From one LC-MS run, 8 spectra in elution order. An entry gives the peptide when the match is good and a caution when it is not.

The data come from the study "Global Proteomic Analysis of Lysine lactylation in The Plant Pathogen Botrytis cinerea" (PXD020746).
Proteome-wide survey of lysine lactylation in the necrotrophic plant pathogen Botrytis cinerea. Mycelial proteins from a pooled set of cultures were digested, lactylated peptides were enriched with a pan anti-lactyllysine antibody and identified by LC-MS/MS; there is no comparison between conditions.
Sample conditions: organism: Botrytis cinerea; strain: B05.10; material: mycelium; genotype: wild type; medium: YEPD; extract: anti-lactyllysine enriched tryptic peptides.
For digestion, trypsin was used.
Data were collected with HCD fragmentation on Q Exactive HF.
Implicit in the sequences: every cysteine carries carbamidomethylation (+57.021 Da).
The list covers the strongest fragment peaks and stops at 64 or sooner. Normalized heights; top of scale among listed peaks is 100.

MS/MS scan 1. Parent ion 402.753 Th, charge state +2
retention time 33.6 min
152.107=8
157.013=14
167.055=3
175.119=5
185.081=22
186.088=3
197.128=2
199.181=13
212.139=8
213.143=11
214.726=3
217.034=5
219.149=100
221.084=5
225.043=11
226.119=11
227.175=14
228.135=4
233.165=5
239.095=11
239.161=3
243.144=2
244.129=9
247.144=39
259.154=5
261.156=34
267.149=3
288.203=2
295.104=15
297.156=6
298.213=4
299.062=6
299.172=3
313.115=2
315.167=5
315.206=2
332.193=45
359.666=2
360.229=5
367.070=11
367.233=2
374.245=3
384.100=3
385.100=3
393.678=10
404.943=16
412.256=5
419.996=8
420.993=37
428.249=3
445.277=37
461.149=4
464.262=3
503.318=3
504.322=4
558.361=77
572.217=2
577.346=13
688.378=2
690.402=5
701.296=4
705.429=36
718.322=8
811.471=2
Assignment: VFLIANK
Chance of being right: 85%
Could also be: none
Explained intensity: 58%
Residues whose order the peaks leave open: N6-K7
Assignments:
152.107=8 "?"
157.013=14 "?"
167.055=3 "?"
175.119=5 "?"
185.081=22 "?"
186.088=3 "int(AN)"
197.128=2 "?"
199.181=13 "int(LI-CO)"
212.139=8 "?"
213.143=11 "?"
214.726=3 "?"
217.034=5 "?"
219.149=100 "a2"
221.084=5 "?"
225.043=11 "?"
226.119=11 "?"
227.175=14 "int(LI)"
228.135=4 "?"
233.165=5 "?"
239.095=11 "?"
239.161=3 "?"
243.144=2 "y2-H2O"
244.129=9 "y2-NH3"
247.144=39 "b2"
259.154=5 "?"
261.156=34 "y2"
267.149=3 "?"
288.203=2 "?"
295.104=15 "?"
297.156=6 "?"
298.213=4 "int(LIA)"
299.062=6 "?"
299.172=3 "int(IAN)"
313.115=2 "?"
315.167=5 "y3-NH3"
315.206=2 "?"
332.193=45 "y3"
359.666=2 "?"
360.229=5 "b3"
367.070=11 "?"
367.233=2 "?"
374.245=3 "int(FLI)"
384.100=3 "?"
385.100=3 "?"
393.678=10 "?"
404.943=16 "?"
412.256=5 "int(LIAN)"
419.996=8 "?"
420.993=37 "?"
428.249=3 "y4-NH3"
445.277=37 "y4"
461.149=4 "?"
464.262=3 "?"
503.318=3 "?"
504.322=4 "?"
558.361=77 "y5"
572.217=2 "?"
577.346=13 "?"
688.378=2 "?"
690.402=5 "?"
701.296=4 "?"
705.429=36 "y6"
718.322=8 "?"
811.471=2 "?"

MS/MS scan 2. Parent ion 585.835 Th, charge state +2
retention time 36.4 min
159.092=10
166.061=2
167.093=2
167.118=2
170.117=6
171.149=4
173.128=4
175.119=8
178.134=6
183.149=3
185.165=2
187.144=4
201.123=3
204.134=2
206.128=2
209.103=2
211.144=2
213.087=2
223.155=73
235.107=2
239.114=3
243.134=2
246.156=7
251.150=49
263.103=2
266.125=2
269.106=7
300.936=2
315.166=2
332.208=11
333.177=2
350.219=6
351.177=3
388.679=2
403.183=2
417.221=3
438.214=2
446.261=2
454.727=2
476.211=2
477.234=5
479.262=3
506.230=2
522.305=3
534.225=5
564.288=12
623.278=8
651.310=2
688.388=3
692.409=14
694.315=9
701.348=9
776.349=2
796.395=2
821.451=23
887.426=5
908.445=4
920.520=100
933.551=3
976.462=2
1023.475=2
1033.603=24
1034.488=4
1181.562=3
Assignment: HIVEGIFTVR
Chance of being right: 50%
Could also be: HLVEFSVLAR, 40%
Assignments for the first candidate:
159.092=10 "?"
166.061=2 "?"
167.093=2 "?"
167.118=2 "?"
170.117=6 "?"
171.149=4 "?"
173.128=4 "int(TV-CO)"
175.119=8 "y1"
178.134=6 "?"
183.149=3 "?"
185.165=2 "?"
187.144=4 "?"
201.123=3 "int(TV)"
204.134=2 "?"
206.128=2 "?"
209.103=2 "?"
211.144=2 "?"
213.087=2 "?"
223.155=73 "a2"
235.107=2 "?"
239.114=3 "?"
243.134=2 "?"
246.156=7 "?"
251.150=49 "b2"
263.103=2 "?"
266.125=2 "?"
269.106=7 "?"
300.936=2 "?"
315.166=2 "?"
332.208=11 "b3-H2O"
333.177=2 "?"
350.219=6 "b3"
351.177=3 "?"
388.679=2 "?"
403.183=2 "?"
417.221=3 "?"
438.214=2 "?"
446.261=2 "?"
454.727=2 "?"
476.211=2 "?"
477.234=5 "?"
479.262=3 "b4"
506.230=2 "?"
522.305=3 "y4"
534.225=5 "?"
564.288=12 "?"
623.278=8 "?"
651.310=2 "?"
688.388=3 "?"
692.409=14 "y6"
694.315=9 "?"
701.348=9 "?"
776.349=2 "?"
796.395=2 "?"
821.451=23 "y7"
887.426=5 "?"
908.445=4 "?"
920.520=100 "y8"
933.551=3 "?"
976.462=2 "?"
1023.475=2 "?"
1033.603=24 "y9"
1034.488=4 "?"
1181.562=3 "?"
Looks chimeric with: MHAGHIEVTPDHHGNIFFWHFQNR (5+, m/z 586.28): b2 269.11, y3 417.22, b5 534.23, y4 564.29, y5 701.35, b7 776.35, y6 887.43, b9 976.46, y8 1181.56

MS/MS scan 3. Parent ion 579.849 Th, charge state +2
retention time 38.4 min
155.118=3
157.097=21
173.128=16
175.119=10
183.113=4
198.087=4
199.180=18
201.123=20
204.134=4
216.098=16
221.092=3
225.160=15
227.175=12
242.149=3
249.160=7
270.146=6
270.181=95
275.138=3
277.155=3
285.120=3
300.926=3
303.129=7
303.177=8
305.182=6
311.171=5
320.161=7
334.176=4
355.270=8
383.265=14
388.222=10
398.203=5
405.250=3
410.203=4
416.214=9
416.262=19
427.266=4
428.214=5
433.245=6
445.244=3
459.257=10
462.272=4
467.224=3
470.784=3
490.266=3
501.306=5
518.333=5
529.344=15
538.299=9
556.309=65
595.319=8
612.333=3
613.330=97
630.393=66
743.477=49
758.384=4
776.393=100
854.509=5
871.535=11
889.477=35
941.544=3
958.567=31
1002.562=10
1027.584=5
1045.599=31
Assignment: ISSQLTILQR
Chance of being right: 90%
Could also be: none
Explained intensity: 40%
Residues whose order the peaks leave open: none
Assignments:
155.118=3 "?"
157.097=21 "?"
173.128=16 "a2"
175.119=10 "y1"
183.113=4 "b2-H2O"
198.087=4 "int(SQ-H2O)"
199.180=18 "int(IL-CO)"
201.123=20 "b2"
204.134=4 "?"
216.098=16 "int(SQ)"
221.092=3 "?"
225.160=15 "?"
227.175=12 "int(IL)"
242.149=3 "int(QL)"
249.160=7 "?"
270.146=6 "b3-H2O"
270.181=95 "?"
275.138=3 "?"
277.155=3 "?"
285.120=3 "int(SSQ-H2O)"
300.926=3 "?"
303.129=7 "int(SSQ)"
303.177=8 "y2"
305.182=6 "?"
311.171=5 "?"
320.161=7 "?"
334.176=4 "?"
355.270=8 "?"
383.265=14 "?"
388.222=10 "?"
398.203=5 "b4-H2O"
405.250=3 "?"
410.203=4 "?"
416.214=9 "b4"
416.262=19 "y3"
427.266=4 "y7-H2O++"
428.214=5 "?"
433.245=6 "?"
445.244=3 "?"
459.257=10 "?"
462.272=4 "?"
467.224=3 "?"
470.784=3 "y8-H2O++"
490.266=3 "?"
501.306=5 "?"
518.333=5 "?"
529.344=15 "y4"
538.299=9 "?"
556.309=65 "?"
595.319=8 "?"
612.333=3 "b6-H2O"
613.330=97 "?"
630.393=66 "y5"
743.477=49 "y6"
758.384=4 "?"
776.393=100 "?"
854.509=5 "y7-NH3"
871.535=11 "y7"
889.477=35 "?"
941.544=3 "y8-NH3"
958.567=31 "y8"
1002.562=10 "?"
1027.584=5 "y9-H2O"
1045.599=31 "y9"

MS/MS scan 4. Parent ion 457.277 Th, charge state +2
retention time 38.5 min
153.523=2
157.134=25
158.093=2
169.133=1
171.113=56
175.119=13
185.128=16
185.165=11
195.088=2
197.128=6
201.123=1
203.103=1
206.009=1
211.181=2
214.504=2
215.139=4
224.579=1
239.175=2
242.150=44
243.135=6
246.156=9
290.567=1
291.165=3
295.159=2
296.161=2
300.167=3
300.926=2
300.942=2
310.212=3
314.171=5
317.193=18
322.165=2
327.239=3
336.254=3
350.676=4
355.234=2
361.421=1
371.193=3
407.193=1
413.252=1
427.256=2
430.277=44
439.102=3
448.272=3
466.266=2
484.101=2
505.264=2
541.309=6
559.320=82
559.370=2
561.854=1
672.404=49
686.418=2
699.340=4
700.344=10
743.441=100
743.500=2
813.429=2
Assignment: GIALELAAR
Chance of being right: 98%
Could also be: none
Explained intensity: 85%
Residues whose order the peaks leave open: G1-I2
Assignments:
153.523=2 "?"
157.134=25 "int(IA-CO)"
158.093=2 "y1-NH3"
169.133=1 "?"
171.113=56 "b2"
175.119=13 "y1"
185.128=16 "int(IA)"
185.165=11 "?"
195.088=2 "?"
197.128=6 "?"
201.123=1 "?"
203.103=1 "?"
206.009=1 "?"
211.181=2 "?"
214.504=2 "?"
215.139=4 "int(LE-CO)"
224.579=1 "?"
239.175=2 "?"
242.150=44 "b3"
243.135=6 "int(LE)"
246.156=9 "y2"
290.567=1 "?"
291.165=3 "?"
295.159=2 "?"
296.161=2 "int(ALE-H2O)"
300.167=3 "y3-NH3"
300.926=2 "?"
300.942=2 "?"
310.212=3 "?"
314.171=5 "int(ALE)"
317.193=18 "y3"
322.165=2 "?"
327.239=3 "a4"
336.254=3 "?"
350.676=4 "?"
355.234=2 "b4"
361.421=1 "?"
371.193=3 "?"
407.193=1 "?"
413.252=1 "y4-NH3"
427.256=2 "int(IALE)"
430.277=44 "y4"
439.102=3 "?"
448.272=3 "parent-H2O++"
466.266=2 "b5-H2O"
484.101=2 "?"
505.264=2 "?"
541.309=6 "y5-H2O"
559.320=82 "y5"
559.370=2 "?"
561.854=1 "?"
672.404=49 "y6"
686.418=2 "?"
699.340=4 "?"
700.344=10 "?"
743.441=100 "y7"
743.500=2 "?"
813.429=2 "?"

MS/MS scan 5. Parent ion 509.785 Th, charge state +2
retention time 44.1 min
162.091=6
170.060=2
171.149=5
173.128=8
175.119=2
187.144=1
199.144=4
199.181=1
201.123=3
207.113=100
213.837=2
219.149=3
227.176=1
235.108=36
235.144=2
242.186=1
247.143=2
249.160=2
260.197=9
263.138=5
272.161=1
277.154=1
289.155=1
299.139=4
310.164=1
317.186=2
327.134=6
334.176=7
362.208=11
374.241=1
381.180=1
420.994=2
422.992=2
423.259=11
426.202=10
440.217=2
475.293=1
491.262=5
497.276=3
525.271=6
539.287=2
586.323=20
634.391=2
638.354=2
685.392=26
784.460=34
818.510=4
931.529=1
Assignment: SFVVYYIK
Chance of being right: 95%
Could also be: none
Explained intensity: 85%
Residues whose order the peaks leave open: I7-K8
Assignments:
162.091=6 "?"
170.060=2 "?"
171.149=5 "int(VV-CO)"
173.128=8 "?"
175.119=2 "?"
187.144=1 "?"
199.144=4 "int(VV)"
199.181=1 "?"
201.123=3 "?"
207.113=100 "a2"
213.837=2 "?"
219.149=3 "int(FV-CO)"
227.176=1 "?"
235.108=36 "b2"
235.144=2 "int(VY-CO)"
242.186=1 "y2-H2O"
247.143=2 "int(FV)"
249.160=2 "int(YI-CO)"
260.197=9 "y2"
263.138=5 "int(VY)"
272.161=1 "?"
277.154=1 "int(YI)"
289.155=1 "?"
299.139=4 "int(YY-CO)"
310.164=1 "?"
317.186=2 "?"
327.134=6 "int(YY)"
334.176=7 "b3"
362.208=11 "int(VVY)"
374.241=1 "?"
381.180=1 "?"
420.994=2 "?"
422.992=2 "?"
423.259=11 "y3"
426.202=10 "int(VYY)"
440.217=2 "int(YYI)"
475.293=1 "?"
491.262=5 "?"
497.276=3 "?"
525.271=6 "int(VVYY)"
539.287=2 "int(VYYI)"
586.323=20 "y4"
634.391=2 "?"
638.354=2 "?"
685.392=26 "y5"
784.460=34 "y6"
818.510=4 "?"
931.529=1 "y7"

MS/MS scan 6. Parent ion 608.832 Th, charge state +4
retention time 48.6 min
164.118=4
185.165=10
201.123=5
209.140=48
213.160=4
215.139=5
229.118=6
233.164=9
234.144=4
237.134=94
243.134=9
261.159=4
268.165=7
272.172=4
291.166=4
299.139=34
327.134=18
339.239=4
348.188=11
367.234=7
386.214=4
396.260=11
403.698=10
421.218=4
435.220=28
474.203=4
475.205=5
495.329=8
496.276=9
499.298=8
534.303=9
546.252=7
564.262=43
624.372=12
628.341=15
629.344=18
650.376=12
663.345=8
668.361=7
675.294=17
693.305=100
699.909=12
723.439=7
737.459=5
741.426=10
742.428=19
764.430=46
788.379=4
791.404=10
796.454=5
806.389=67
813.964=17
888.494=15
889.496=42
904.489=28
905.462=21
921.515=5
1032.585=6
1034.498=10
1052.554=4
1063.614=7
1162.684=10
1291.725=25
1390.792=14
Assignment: no peptide assigned
Several fragments fit a peptide of similar m/z: YYFIEINPR (2+, m/z 607.81): y2 272.17, b2 327.13, y3 386.21, b3 474.20, y4 499.30, y5 628.34, y6 741.43, y7 888.49

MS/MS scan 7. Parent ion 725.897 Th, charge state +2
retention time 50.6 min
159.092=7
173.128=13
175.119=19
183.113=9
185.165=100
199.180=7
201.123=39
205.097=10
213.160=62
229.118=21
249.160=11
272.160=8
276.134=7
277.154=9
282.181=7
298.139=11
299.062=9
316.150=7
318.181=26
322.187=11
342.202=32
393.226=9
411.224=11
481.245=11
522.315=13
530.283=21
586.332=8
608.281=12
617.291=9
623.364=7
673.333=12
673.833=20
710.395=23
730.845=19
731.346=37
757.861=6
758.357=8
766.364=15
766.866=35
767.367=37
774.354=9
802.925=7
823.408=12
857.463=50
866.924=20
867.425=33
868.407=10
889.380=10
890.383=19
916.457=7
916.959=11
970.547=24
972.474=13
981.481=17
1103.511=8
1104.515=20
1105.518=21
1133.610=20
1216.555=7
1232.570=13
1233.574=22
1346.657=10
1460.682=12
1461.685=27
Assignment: GFIYIFSTPHLR
Chance of being right: 99%
Could also be: none
Explained intensity: 18%
Residues whose order the peaks leave open: G1-F2, P9-L11
Assignments:
159.092=7 "?"
173.128=13 "?"
175.119=19 "y1"
183.113=9 "?"
185.165=100 "?"
199.180=7 "?"
201.123=39 "?"
205.097=10 "b2"
213.160=62 "?"
229.118=21 "?"
249.160=11 "?"
272.160=8 "?"
276.134=7 "?"
277.154=9 "?"
282.181=7 "?"
298.139=11 "?"
299.062=9 "?"
316.150=7 "?"
318.181=26 "b3"
322.187=11 "?"
342.202=32 "?"
393.226=9 "?"
411.224=11 "?"
481.245=11 "b4"
522.315=13 "y4"
530.283=21 "?"
586.332=8 "?"
608.281=12 "?"
617.291=9 "?"
623.364=7 "y5"
673.333=12 "?"
673.833=20 "?"
710.395=23 "y6"
730.845=19 "?"
731.346=37 "?"
757.861=6 "?"
758.357=8 "?"
766.364=15 "?"
766.866=35 "?"
767.367=37 "?"
774.354=9 "?"
802.925=7 "?"
823.408=12 "?"
857.463=50 "y7"
866.924=20 "?"
867.425=33 "?"
868.407=10 "?"
889.380=10 "?"
890.383=19 "?"
916.457=7 "?"
916.959=11 "?"
970.547=24 "y8"
972.474=13 "?"
981.481=17 "?"
1103.511=8 "?"
1104.515=20 "?"
1105.518=21 "?"
1133.610=20 "y9"
1216.555=7 "?"
1232.570=13 "?"
1233.574=22 "?"
1346.657=10 "?"
1460.682=12 "?"
1461.685=27 "?"

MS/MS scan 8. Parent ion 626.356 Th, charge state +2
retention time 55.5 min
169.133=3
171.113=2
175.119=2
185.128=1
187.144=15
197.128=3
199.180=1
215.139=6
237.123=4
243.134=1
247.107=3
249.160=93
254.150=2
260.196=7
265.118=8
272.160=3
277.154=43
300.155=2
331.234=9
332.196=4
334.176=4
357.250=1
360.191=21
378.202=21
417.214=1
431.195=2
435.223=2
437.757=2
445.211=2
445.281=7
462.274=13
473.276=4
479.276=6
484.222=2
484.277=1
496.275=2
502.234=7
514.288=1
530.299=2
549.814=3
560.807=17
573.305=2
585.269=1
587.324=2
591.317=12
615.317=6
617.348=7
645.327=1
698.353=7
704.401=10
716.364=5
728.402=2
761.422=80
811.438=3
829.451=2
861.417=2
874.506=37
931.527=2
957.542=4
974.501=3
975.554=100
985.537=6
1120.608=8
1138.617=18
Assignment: IYTLGLEMALK
Chance of being right: 99%
Could also be: none
Explained intensity: 88%
Residues whose order the peaks leave open: L10-K11
Assignments:
169.133=3 "?"
171.113=2 "int(LG)"
175.119=2 "?"
185.128=1 "int(AL)"
187.144=15 "int(TL-CO)"
197.128=3 "int(TL-H2O)"
199.180=1 "?"
215.139=6 "int(TL)"
237.123=4 "int(YT-CO)"
243.134=1 "int(LE)"
247.107=3 "int(YT-H2O)"
249.160=93 "a2"
254.150=2 "int(TLG-H2O)"
260.196=7 "y2"
265.118=8 "int(YT)"
272.160=3 "int(TLG)"
277.154=43 "b2"
300.155=2 "int(GLE)"
331.234=9 "y3"
332.196=4 "?"
334.176=4 "?"
357.250=1 "?"
360.191=21 "b3-H2O"
378.202=21 "b3"
417.214=1 "?"
431.195=2 "int(GLEM)"
435.223=2 "int(YTLG)"
437.757=2 "y8++"
445.211=2 "int(LEMA)"
445.281=7 "?"
462.274=13 "y4"
473.276=4 "b4-H2O"
479.276=6 "y9-H2O++"
484.222=2 "?"
484.277=1 "?"
496.275=2 "?"
502.234=7 "?"
514.288=1 "?"
530.299=2 "b5-H2O"
549.814=3 "?"
560.807=17 "y10-H2O++"
573.305=2 "y5-H2O"
585.269=1 "?"
587.324=2 "?"
591.317=12 "y5"
615.317=6 "?"
617.348=7 "parent-H2O++"
645.327=1 "?"
698.353=7 "?"
704.401=10 "y6"
716.364=5 "?"
728.402=2 "?"
761.422=80 "y7"
811.438=3 "?"
829.451=2 "?"
861.417=2 "?"
874.506=37 "y8"
931.527=2 "?"
957.542=4 "y9-H2O"
974.501=3 "b9-H2O"
975.554=100 "y9"
985.537=6 "?"
1120.608=8 "y10-H2O"
1138.617=18 "y10"